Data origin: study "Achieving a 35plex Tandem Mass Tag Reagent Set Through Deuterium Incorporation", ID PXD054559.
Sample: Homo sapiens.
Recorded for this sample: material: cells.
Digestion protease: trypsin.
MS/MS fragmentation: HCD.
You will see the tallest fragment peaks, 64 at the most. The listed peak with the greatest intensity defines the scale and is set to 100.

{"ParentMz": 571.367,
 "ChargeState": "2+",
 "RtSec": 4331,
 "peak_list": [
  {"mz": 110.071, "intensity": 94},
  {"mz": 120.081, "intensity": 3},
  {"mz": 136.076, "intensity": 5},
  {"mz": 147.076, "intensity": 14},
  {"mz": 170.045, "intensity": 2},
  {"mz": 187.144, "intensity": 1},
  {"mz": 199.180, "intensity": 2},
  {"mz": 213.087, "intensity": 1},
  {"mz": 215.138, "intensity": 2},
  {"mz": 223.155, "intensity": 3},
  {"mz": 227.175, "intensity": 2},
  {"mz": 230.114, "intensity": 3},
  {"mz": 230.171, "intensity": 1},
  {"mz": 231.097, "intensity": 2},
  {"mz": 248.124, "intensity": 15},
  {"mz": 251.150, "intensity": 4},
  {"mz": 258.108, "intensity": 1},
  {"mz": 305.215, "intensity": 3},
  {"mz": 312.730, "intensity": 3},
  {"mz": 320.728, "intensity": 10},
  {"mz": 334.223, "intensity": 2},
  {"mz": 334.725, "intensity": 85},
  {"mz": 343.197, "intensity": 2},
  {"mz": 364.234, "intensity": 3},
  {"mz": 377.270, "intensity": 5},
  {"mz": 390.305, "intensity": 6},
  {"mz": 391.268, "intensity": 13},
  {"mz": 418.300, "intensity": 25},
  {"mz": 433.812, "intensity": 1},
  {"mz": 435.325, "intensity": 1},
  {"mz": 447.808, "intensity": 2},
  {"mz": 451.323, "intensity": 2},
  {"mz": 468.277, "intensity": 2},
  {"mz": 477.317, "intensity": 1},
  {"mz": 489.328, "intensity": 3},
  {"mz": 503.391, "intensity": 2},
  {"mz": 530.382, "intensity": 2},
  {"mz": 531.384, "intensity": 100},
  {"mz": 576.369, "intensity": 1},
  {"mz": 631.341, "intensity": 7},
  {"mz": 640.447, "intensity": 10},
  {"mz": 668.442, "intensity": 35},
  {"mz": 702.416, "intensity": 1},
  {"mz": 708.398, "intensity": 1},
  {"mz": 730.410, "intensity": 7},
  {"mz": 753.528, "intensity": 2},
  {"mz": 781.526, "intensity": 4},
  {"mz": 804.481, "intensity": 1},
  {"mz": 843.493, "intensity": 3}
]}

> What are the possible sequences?
[+304.2071]-ILHLLTQ (prob. 98%)

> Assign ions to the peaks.
- imm H, 110.071
- y1, 147.076
- LT-CO internal, 187.144
- LL-CO internal, 199.180
- LT internal, 215.138
- LH-CO internal, 223.155
- LL internal, 227.175
- y2-H2O, 230.114
- y2-NH3, 231.097
- y2, 248.124
- LH internal, 251.150
- intact tag, 305.215
- y3-H2O, 343.197
- LHL internal, 364.234
- a1, 390.305
- b4^2, 391.268
- b1, 418.300
- b5^2, 447.808
- LHLL internal, 477.317
- b6-H2O^2, 489.328
- a2, 503.391
- b2, 531.384
- a3, 640.447
- b3, 668.442
- a4, 753.528
- b4, 781.526

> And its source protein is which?
Delta-1-pyrroline-5-carboxylate synthase (ALDH18A1, P54886), residues 515 to 521.